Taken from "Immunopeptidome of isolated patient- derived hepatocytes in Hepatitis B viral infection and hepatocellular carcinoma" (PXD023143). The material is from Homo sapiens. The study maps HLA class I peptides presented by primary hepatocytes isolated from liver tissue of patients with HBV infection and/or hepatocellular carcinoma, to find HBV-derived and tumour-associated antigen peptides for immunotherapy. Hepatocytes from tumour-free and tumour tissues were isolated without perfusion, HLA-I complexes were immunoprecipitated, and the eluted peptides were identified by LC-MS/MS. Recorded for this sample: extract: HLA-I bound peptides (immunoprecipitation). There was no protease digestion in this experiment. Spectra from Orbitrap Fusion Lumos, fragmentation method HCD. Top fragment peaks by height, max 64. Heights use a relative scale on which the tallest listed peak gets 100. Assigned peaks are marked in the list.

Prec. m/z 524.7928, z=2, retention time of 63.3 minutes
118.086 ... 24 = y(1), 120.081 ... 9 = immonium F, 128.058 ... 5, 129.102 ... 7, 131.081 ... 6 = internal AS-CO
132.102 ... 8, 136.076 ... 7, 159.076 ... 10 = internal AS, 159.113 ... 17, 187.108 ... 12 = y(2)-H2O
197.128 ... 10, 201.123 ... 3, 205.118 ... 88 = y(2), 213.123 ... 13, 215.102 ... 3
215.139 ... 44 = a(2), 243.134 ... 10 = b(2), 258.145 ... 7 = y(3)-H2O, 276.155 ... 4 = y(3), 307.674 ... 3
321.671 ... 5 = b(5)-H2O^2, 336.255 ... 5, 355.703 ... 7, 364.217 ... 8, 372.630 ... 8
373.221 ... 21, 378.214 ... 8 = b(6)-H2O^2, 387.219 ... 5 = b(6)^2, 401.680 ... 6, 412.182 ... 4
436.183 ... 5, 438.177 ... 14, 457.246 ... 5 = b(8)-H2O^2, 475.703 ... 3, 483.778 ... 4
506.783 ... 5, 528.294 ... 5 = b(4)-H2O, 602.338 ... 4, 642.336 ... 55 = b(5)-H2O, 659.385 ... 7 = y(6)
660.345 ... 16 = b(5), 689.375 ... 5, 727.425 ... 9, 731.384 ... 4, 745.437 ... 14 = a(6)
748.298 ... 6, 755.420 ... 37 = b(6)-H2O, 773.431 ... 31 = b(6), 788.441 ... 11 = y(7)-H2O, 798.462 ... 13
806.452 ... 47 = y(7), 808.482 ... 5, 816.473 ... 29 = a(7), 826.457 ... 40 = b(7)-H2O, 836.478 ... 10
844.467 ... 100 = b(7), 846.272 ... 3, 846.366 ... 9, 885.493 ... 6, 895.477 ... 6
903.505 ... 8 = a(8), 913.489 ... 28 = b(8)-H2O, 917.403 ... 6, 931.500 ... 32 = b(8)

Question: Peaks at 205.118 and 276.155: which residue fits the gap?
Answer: For a gap of 71.037, the match is alanine (A), with residue mass 71.037.

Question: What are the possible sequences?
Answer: EIFRNLASV
P(correct): 99%

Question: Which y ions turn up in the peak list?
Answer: y1, y2, y3, y6 and y7.

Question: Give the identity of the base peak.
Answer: The ion at m/z 844.467 is b(7), corresponding to the first 7 residues (EIFRNLA), charge 1+.

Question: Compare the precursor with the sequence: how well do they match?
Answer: Since the calculated m/z is 524.7929, the error works out to -0.2 ppm.

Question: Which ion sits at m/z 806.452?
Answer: The peak at m/z 806.452 is assigned to y(7), which represents the last 7 residues (FRNLASV), charge 1+.